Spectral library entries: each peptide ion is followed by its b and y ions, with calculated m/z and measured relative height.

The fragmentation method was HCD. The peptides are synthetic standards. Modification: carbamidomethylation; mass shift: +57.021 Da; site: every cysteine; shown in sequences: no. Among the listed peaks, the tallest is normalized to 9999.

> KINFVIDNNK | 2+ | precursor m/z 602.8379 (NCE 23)
602.366  9999 "b5"
963.489  5707 "y8"
1076.573  3274 "y9"
375.199  1974 "y3"
830.477  1885 "b7"
702.378  1506 "y6"
849.446  1124 "y7"
715.450  1081 "b6"
490.226  1065 "y4"
242.186  868 "b2"
147.113  633 "y1"
356.229  521 "b3"
1058.563  488 "b9"
261.156  484 "y2"
503.298  457 "b4"
944.520  384 "b8"

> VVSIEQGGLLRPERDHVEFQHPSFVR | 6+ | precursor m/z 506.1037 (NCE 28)
605.341  9999 "y5"
303.174  9853 "y5^2+"
199.144  6825 "b2"
623.322  2073 "y10^2+"
508.288  1943 "y4"
286.176  1400 "b3"
792.749  1229 "y20^3+"
509.267  993 "y8^2+"
371.703  986 "y6^2+"
421.256  742 "y3"
742.399  674 "y6"
691.852  597 "y11^2+"
175.119  551 "y1"
878.449  549 "y22^3+"
835.435  464 "y21^3+"
573.788  460 "y9^2+"
399.260  348 "b4"
528.303  347 "b5"
551.946  253 "y13^3+"
596.323  167 "b16^3+"
274.187  154 "y2"

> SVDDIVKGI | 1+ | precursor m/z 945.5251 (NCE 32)
417.162  9999 "b4"
317.218  6572 "y3"
530.246  4531 "b5"
187.108  2534 "b2"
416.287  2287 "y4"
814.430  1485 "b8"
302.135  961 "b3"
629.314  873 "b6"
644.398  336 "y6"
529.371  251 "y5"

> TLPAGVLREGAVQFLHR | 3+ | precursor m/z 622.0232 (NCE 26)
825.465  9999 "y15^2+"
215.139  1998 "b2"
741.420  1978 "y13^2+"
776.939  1754 "y14^2+"
776.946  1754 "b15^2+"
663.375  548 "y11^2+"
175.119  488 "y1"
700.389  303 "y5"
572.330  255 "y4"
712.910  178 "y12^2+"
425.262  122 "y3"
606.833  121 "y10^2+"
799.457  114 "y6"
383.229  113 "b4"
400.232  87 "y6^2+"
312.178  86 "y2"
312.192  81 "b3"
286.669  77 "y4^2+"
464.262  59 "y8^2+"

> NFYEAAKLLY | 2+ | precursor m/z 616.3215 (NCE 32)
262.119  9999 "b2"
425.182  8388 "b3"
182.081  7074 "y1"
937.478  5502 "b8"
970.524  5126 "y8"
807.461  4621 "y7"
678.419  4550 "y6"
536.344  3935 "y4"
607.381  2990 "y5"
295.165  2715 "y2"
696.299  2597 "b6"
554.225  1712 "b4"
625.262  1605 "b5"
824.394  1399 "b7"
1050.562  990 "b9"
412.701  385 "b7^2+"
408.249  336 "y3"

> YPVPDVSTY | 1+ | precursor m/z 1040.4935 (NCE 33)
681.309  9999 "y6"
261.123  4052 "b2"
360.192  2136 "b3"
572.271  2026 "b5"
671.340  1666 "b6"
877.430  790 "y8"
283.129  786 "y2"
370.161  482 "y3"
457.245  479 "b4"
780.377  459 "y7"
469.229  418 "y4"
758.372  348 "b7"
859.420  254 "b8"
182.081  206 "y1"
584.256  138 "y5"